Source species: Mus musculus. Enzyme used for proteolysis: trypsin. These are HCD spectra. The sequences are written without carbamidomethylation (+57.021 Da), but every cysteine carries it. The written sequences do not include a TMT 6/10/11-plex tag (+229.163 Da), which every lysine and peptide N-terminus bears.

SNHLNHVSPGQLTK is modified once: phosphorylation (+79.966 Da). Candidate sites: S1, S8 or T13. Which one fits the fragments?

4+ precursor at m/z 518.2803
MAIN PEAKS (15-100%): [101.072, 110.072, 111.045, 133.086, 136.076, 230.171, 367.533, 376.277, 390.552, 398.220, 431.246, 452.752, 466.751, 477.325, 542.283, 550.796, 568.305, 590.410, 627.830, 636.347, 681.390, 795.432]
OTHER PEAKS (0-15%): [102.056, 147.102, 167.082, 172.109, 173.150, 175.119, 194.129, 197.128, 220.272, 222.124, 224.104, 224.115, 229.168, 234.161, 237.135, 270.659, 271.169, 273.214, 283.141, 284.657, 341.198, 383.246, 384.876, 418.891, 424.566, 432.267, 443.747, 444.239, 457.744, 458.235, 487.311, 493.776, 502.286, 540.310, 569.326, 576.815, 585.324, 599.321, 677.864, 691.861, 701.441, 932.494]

The position is S8, as in SNHLNHVS[Phospho]PGQLTK. Evidence: y2 at 477.325 and y3 at 590.410. Fits S8. Does not fit T13. Ion evidence (b6(2+) at 466.751, b3 at 568.305 and b5 at 795.432) fits S8, not S1.

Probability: 0.99
Fragment ions: 101.072 immonium Q | 110.072 immonium H | 230.171 intact tag | 237.135 internal-HV | 283.141 internal-PGQ | 284.657 b3(2+) | 341.198 b4(2+) | 376.277 y1 | 398.220 b5(2+) | 431.246 b2 | 457.744 b6-H2O(2+) | 458.235 b6-NH3(2+) | 466.751 b6(2+) | 477.325 y2 | 540.310 a3 | 550.796 b8-H3PO4(2+) | 568.305 b3 | 590.410 y3 | 599.321 b9-H3PO4(2+) | 627.830 b10-H3PO4(2+) | 681.390 b4 | 691.861 b11-H3PO4(2+) | 701.441 y4-NH3 | 795.432 b5 | 932.494 b6